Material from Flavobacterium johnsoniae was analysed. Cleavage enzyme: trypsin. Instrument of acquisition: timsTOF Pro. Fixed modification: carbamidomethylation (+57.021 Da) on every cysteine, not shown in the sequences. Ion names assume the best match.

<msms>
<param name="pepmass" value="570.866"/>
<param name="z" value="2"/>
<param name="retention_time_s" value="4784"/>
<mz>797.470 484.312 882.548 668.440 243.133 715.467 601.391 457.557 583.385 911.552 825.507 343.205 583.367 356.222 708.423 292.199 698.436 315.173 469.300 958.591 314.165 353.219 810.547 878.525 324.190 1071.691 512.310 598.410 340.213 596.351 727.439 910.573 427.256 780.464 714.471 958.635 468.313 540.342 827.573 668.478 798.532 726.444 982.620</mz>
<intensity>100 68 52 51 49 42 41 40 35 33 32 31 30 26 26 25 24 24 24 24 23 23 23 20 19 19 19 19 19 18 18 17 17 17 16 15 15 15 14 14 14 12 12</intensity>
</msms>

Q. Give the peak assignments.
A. 601.391 = y5, 714.471 = y6, 827.573 = y7, 427.256 = b4, 540.342 = b5, 668.440 = b6, 797.470 = b7, 910.573 = b8, 583.385 = y5-H2O, 292.199 = y5-H2O++, 810.547 = y7-NH3, 780.464 = b7-NH3, 356.222 = int(LEI), 469.300 = int(LEII), 484.312 = int(EIIK)

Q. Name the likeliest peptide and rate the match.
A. ALEIIKELVL 0.99

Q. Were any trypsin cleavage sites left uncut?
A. 1, after K6.

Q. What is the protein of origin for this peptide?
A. thioredoxin-dependent peroxiredoxin (SAMN05444388_103252, A0A1M5KXF3), residues 143 to 152 (shared; other genes: 1).